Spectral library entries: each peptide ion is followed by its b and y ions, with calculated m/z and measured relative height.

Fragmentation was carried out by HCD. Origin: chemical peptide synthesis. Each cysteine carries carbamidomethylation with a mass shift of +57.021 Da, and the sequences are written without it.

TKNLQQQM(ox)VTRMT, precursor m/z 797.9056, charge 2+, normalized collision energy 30
peak 230.150 100 = b2
peak 344.193 53 = b3
peak 407.207 29 = y3
peak 457.277 24 = b4
peak 508.255 53 = y4
peak 585.336 18 = b5
peak 607.323 24 = y5
peak 672.856 53 = b11++
peak 713.394 12 = b6
peak 738.377 41 = b12++
peak 747.382 29 = y12++
peak 754.359 29 = y6
peak 841.453 12 = b7
peak 882.417 35 = y7
peak 1010.476 76 = y8
peak 1087.556 12 = b9
peak 1138.534 71 = y9
peak 1188.604 12 = b10
peak 1251.618 35 = y10
peak 1365.661 71 = y11

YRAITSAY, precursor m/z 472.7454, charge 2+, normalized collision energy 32
peak 182.081 100 = y1
peak 253.118 16 = y2
peak 320.172 4 = b2
peak 391.209 6 = b3
peak 504.293 9 = b4
peak 605.341 7 = b5
peak 692.373 39 = b6
peak 763.410 44 = b7

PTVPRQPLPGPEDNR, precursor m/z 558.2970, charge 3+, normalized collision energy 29
peak 175.119 2 = y1
peak 199.108 15 = b2
peak 289.162 24 = y2
peak 298.176 5 = b3
peak 315.646 7 = y5++
peak 340.198 17 = b6++
peak 388.724 18 = b7++
peak 392.683 31 = y7++
peak 404.189 3 = y3
peak 445.266 24 = b8++
peak 493.793 2 = b9++
peak 522.303 1 = b10++
peak 533.231 1 = y4
peak 551.330 1 = b5
peak 630.284 8 = y5
peak 639.831 1 = y11++
peak 679.389 16 = b6
peak 687.306 14 = y6
peak 688.357 73 = y12++
peak 692.865 1 = b13++
peak 737.892 29 = y13++
peak 784.358 100 = y7
peak 788.416 36 = y14++
peak 889.525 19 = b8
peak 994.495 1 = y9
peak 1043.600 1 = b10

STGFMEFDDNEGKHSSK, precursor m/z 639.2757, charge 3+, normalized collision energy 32
peak 147.113 38 = y1
peak 161.092 78 = y3++
peak 189.087 64 = b2
peak 234.145 21 = y2
peak 246.108 21 = b3
peak 321.177 41 = y3
peak 322.180 8 = y6++
peak 393.177 11 = b4
peak 443.723 10 = y8++
peak 458.236 47 = y4
peak 501.236 18 = y9++
peak 558.749 19 = y10++
peak 632.284 74 = y11++
peak 643.352 33 = y6
peak 696.805 61 = y12++
peak 762.325 100 = y13++
peak 772.395 14 = y7
peak 800.328 4 = b7
peak 835.859 24 = y14++
peak 864.370 79 = y15++
peak 886.438 21 = y8
peak 1001.465 21 = y9
peak 1116.492 30 = y10
peak 1263.560 31 = y11
peak 1392.603 10 = y12

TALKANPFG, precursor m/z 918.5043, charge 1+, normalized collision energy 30
peak 173.092 12 = b2
peak 223.108 6 = y2
peak 286.176 16 = b3
peak 320.160 26 = y3
peak 414.271 17 = b4
peak 434.203 11 = y4
peak 485.308 55 = b5
peak 599.351 100 = b6
peak 633.336 20 = y6
peak 696.404 8 = b7
peak 746.420 15 = y7
peak 843.472 11 = b8

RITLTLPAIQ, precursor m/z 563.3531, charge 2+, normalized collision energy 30
peak 147.076 94 = y1
peak 260.160 36 = y2
peak 331.198 1 = y3
peak 349.732 5 = b6++
peak 398.258 25 = b7++
peak 428.250 39 = y4
peak 433.777 7 = b8++
peak 484.324 3 = b4
peak 490.319 1 = b9++
peak 541.334 4 = y5
peak 585.372 11 = b5
peak 698.456 85 = b6
peak 866.546 100 = b8
peak 979.630 68 = b9

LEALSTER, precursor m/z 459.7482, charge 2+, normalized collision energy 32
peak 175.119 10 = y1
peak 243.134 38 = b2
peak 304.162 1 = y2
peak 314.171 12 = b3
peak 405.209 5 = y3
peak 492.241 32 = y4
peak 605.325 23 = y5
peak 676.362 100 = y6
peak 805.405 29 = y7

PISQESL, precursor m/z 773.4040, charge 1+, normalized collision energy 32
peak 132.102 23 = y1
peak 211.144 100 = b2
peak 219.134 27 = y2
peak 298.176 80 = b3
peak 348.177 40 = y3
peak 426.235 88 = b4
peak 476.235 16 = y4
peak 555.277 100 = b5
peak 563.267 38 = y5
peak 642.309 30 = b6

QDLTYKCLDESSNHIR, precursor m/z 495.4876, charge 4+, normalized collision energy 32
peak 175.119 58 = y1
peak 213.135 23 = y3++
peak 244.093 20 = b2
peak 270.156 8 = y4++
peak 288.203 57 = y2
peak 313.672 18 = y5++
peak 357.188 80 = y6++
peak 410.856 8 = y10+++
peak 421.709 40 = y7++
peak 425.262 52 = y3
peak 453.554 51 = y11+++
peak 455.210 4 = b7++
peak 458.225 4 = b4
peak 479.223 97 = y8++
peak 507.909 59 = y12+++
peak 535.765 53 = y9++
peak 539.305 41 = y4
peak 541.591 75 = y13+++
peak 579.286 9 = y14+++
peak 602.277 4 = b15+++
peak 615.780 100 = y10++
peak 617.628 11 = y15+++
peak 626.337 64 = y5
peak 679.828 72 = y11++
peak 713.369 80 = y6
peak 749.383 8 = b6
peak 761.359 19 = y12++
peak 811.883 18 = y13++
peak 842.411 42 = y7
peak 957.438 51 = y8
peak 1070.522 13 = y9
peak 1230.553 14 = y10

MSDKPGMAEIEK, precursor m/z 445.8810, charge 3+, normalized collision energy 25
peak 147.113 4 = y1
peak 219.080 3 = b2
peak 276.155 2 = y2
peak 389.239 3 = y3
peak 437.721 5 = y8++
peak 501.768 12 = y9++
peak 518.282 3 = y4
peak 559.282 9 = y10++
peak 589.319 5 = y5
peak 602.798 100 = y11++
peak 777.381 3 = y7
peak 874.434 28 = y8

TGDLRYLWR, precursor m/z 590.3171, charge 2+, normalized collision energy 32
peak 159.076 2 = b2
peak 175.119 13 = y1
peak 274.103 5 = b3
peak 361.198 3 = y2
peak 397.227 1 = y5++
peak 453.769 100 = y6++
peak 474.282 3 = y3
peak 511.283 3 = y7++
peak 539.793 1 = y8++
peak 543.289 2 = b5
peak 637.346 8 = y4
peak 706.352 1 = b6
peak 819.436 6 = b7
peak 1005.515 6 = b8